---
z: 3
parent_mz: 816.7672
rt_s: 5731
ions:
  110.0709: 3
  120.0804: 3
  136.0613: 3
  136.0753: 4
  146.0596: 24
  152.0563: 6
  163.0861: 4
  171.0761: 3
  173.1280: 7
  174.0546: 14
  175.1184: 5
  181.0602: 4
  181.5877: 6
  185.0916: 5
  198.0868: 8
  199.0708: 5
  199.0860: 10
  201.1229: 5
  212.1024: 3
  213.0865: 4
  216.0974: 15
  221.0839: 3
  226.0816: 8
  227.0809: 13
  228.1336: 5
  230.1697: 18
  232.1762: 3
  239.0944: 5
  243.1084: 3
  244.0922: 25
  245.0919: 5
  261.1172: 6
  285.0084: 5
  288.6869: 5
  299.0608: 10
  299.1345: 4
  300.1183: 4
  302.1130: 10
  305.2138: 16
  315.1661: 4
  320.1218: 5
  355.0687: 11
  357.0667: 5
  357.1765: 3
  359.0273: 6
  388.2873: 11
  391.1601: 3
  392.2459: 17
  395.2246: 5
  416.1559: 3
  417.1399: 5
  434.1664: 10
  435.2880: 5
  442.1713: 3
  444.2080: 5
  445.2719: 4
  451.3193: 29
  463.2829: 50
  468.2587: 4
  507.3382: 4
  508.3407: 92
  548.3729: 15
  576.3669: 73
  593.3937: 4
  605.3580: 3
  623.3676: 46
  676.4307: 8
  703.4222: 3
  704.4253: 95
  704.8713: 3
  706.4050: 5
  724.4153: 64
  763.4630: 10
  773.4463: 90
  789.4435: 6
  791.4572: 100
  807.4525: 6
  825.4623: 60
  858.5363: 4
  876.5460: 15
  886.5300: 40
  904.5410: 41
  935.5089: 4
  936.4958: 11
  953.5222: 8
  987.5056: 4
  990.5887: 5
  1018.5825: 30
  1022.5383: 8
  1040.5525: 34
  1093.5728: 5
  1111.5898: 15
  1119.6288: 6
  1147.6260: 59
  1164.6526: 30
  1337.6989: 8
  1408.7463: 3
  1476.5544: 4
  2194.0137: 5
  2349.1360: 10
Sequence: (tmtpro)-SALQSINEW(kyn)ASQTTDGK(tmtpro)
ID confidence: strong
Mods: a TMTpro tag on the N-terminus, oxidation to kynurenine on W9 and a TMTpro tag on K17
Formula: C92[13C]14H172N24[15N]4O37
Monoisotopic mass: 2447.2789 Da
Intensity explained: 79%
Bonds covered: 16 of 16
Species: Mus musculus
Stretches of unproven order: none
Peak labels: internal SI-28 = 173.13 | internal QS-18 = 198.09 | internal SI = 201.12 | internal QS = 216.10 | internal NE-18 = 226.08 | internal IN = 228.13 | internal NE = 244.09 | internal EW(kyn)-18 = 302.11 | whole tag = 305.21 | internal SIN = 315.17 | internal EW(kyn) = 320.12 | internal INE = 357.18 | internal EW(kyn)A = 391.16 | b1 = 392.25 | internal NEW(kyn)-18 = 416.16 | internal NEW(kyn) = 434.17 | a2 = 435.29 | internal SINE = 444.21 | b2-18 = 445.27 | y1 = 451.32 | b2 = 463.28 | y6-18(2+) = 468.26 | y2 = 508.34 | a3 = 548.37 | b3 = 576.37 | y3-18 = 605.36 | y3 = 623.37 | a4 = 676.43 | b4 = 704.43 | y4-18 = 706.41 | y4 = 724.42 | a5 = 763.46 | b5-18 = 773.45 | b5 = 791.46 | y5-18 = 807.45 | y5 = 825.46 | a6 = 876.55 | b6-18 = 886.53 | b6 = 904.54 | y6-18 = 935.51 | y6-17 = 936.50 | y6 = 953.52 | a7 = 990.59 | b7 = 1018.58 | y7-18 = 1022.54 | y7 = 1040.55 | y8-18 = 1093.57 | y8 = 1111.59 | a8 = 1119.63 | b8 = 1147.63 | b9 = 1337.70 | b10 = 1408.75

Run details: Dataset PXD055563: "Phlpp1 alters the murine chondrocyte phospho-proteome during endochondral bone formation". Sample organism: Mus musculus. The sample: material: chondrocytes; extract: phosphopeptide enriched (Fe-NTA); fraction: 08. The proteins underwent trypsin digestion. Mass spectrometer: Orbitrap Fusion Lumos.